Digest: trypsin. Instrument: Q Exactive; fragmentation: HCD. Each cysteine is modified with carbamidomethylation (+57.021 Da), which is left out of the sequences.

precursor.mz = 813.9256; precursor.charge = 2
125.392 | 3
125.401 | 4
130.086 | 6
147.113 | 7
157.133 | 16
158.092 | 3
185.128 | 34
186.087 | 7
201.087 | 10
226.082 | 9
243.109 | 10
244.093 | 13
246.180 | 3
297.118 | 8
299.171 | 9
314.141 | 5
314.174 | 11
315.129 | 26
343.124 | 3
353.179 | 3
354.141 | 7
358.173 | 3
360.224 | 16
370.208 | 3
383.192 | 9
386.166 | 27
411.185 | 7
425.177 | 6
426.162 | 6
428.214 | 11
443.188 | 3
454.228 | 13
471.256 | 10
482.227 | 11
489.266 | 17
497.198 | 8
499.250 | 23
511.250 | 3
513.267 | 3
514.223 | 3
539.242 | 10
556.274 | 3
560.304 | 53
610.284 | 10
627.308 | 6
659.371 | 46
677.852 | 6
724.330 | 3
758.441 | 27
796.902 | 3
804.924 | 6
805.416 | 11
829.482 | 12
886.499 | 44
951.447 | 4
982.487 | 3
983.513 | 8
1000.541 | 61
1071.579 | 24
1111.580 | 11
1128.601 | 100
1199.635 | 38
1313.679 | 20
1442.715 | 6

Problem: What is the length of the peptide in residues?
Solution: It contains 17 residues.

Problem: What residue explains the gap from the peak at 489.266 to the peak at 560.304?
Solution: The step is 71.038; alanine (A) has residue mass 71.037 and matches it.

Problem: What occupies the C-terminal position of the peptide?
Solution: Lysine [K].

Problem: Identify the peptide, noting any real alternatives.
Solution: IAENAGANGAVVAENVK
Posterior probability: 0.99
Other contenders: none

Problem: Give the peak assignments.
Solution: {"y12": 1128.601, "y10": 1000.541, "y5": 560.304, "y6": 659.371, "y9": 886.499, "y13": 1199.635, "b2": 185.128, "internal AENA": 386.166, "y7": 758.441, "internal AEN": 315.129, "y11": 1071.579, "b5": 499.250, "y14": 1313.679, "y4": 489.266, "a2": 157.133, "y3": 360.224, "internal EN": 244.093, "y8": 829.482, "precursor-NH3^2+": 805.416, "b4": 428.214, "b3": 314.174, "y12-NH3": 1111.580, "b5-NH3": 482.227, "y4-H2O": 471.256, "b6-NH3": 539.242, "internal AE": 201.087, "b7-NH3": 610.284, "internal NAG": 243.109, "internal EN-H2O": 226.082, "internal AEN-H2O": 297.118, "y10-NH3": 983.513, "y1": 147.113, "internal NA": 186.087, "b4-NH3": 411.185, "y15": 1442.715, "precursor-H2O^2+": 804.924, "b7": 627.308, "y1-NH3": 130.086, "b11-NH3": 951.447, "y2": 246.180, "internal NA-CO": 158.092, "b6": 556.274, "b8-NH3": 724.330}

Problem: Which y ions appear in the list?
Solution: y1, y2, y3, y4, y5, y6, y7, y8, y9, y10, y11, y12, y13, y14 and y15.